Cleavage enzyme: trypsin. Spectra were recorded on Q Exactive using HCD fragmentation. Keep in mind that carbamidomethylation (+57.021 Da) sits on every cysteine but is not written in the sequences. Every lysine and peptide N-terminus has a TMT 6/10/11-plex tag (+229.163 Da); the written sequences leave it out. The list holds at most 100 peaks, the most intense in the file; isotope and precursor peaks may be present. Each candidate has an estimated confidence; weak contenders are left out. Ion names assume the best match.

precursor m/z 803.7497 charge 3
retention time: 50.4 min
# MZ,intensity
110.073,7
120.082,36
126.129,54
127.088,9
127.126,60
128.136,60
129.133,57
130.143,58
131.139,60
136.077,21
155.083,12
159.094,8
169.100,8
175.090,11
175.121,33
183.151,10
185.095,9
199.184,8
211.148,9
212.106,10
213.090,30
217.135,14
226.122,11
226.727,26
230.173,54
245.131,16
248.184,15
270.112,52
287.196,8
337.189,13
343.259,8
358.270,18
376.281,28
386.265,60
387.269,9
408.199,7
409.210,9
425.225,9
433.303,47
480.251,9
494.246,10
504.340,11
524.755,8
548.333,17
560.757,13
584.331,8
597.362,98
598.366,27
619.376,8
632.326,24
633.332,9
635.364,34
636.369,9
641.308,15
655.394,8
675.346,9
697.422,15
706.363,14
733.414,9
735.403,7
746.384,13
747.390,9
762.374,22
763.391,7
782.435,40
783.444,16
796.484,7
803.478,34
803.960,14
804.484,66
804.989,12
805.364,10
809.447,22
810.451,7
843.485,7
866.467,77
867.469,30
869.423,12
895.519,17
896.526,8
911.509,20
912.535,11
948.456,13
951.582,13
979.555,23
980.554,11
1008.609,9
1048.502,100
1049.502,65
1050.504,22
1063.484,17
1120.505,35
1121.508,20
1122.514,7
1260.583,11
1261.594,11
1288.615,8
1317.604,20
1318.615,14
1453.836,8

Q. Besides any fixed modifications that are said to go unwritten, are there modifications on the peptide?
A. Modifications to report: none.

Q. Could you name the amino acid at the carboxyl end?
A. Arginine (R)

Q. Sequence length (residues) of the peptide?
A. Its length is 20 residues.

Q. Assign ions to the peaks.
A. y1 +R = 175.121, y4 +GFD = 494.246, y5 +F = 641.308, y8 +PFY = 1048.502, y8^2 = 524.755, y10 +PD = 1260.583, y11 +G = 1317.604, b1 +G = 287.196, b2 +V = 386.265, b4 +PN = 597.362, b6 +PD = 809.447, b7 +G = 866.467, b8 +I = 979.555, y13-18^2 = 763.391, a2 = 358.270, int(PDG) = 270.112, int(PFY) = 408.199, F immonium = 120.082, Y immonium = 136.077, intact tag = 230.173, reporter = 126.129, reporter = 127.126, reporter = 128.136, reporter = 129.133, reporter = 130.143, reporter = 131.139, b2 13C = 387.269, b4 13C = 598.366, b6 13C = 810.451, b7 13C = 867.469, b8 13C = 980.554, y8 13C = 1049.502, y8 13C2 = 1050.504, y10 13C = 1261.594, y11 13C = 1318.615

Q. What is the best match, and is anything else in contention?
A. GVPNPDGIIGPDPFYFGFDR, firm

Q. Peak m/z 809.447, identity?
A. The signal at m/z 809.447 corresponds to b6, namely the first 6 residues (GVPNPD), charge 1+.